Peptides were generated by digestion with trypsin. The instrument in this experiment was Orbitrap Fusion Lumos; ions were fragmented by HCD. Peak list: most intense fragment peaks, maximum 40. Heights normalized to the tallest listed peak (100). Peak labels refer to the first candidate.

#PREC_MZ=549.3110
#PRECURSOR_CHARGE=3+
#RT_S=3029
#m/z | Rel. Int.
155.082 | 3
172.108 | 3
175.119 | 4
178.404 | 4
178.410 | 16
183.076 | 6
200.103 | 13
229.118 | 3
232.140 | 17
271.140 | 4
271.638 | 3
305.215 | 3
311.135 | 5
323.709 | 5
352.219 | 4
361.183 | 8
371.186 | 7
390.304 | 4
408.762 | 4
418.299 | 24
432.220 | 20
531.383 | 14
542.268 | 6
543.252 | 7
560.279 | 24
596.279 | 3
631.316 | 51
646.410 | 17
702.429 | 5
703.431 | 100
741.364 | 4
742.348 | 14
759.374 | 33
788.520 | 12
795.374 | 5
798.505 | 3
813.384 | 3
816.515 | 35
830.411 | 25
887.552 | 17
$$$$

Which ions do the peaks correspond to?
y_1	175.119
y_2	232.140
y_3	361.183
y_4	432.220
y_5	560.279
y_6	631.316
y_7	759.374
y_8	830.411
b_1	418.299
b_2	531.383
b_3	646.410
b_4	703.431
b_5	816.515
b_6	887.552
y_5-H2O	542.268
y_5-NH3	543.252
y_5-H2O++	271.638
y_7-H2O	741.364
y_7-NH3	742.348
y_7-H2O++	371.186
y_8-NH3	813.384
b_5-H2O	798.505
a_1	390.304
a_5	788.520
internal AQ-CO	172.108
internal AQ	200.103
internal LD	229.118
internal AQA	271.140
whole tag	305.215

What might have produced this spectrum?
(tmtpro)-LLDGLAQAQAEGR, 99%

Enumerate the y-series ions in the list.
y1, y2, y3, y4, y5, y6, y7 and y8.

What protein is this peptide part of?
1-phosphatidylinositol 4,5-bisphosphate phosphodiesterase beta-3 (PLCB3, Q01970), residues 992 to 1004.

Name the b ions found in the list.
b1, b2, b3, b4, b5 and b6.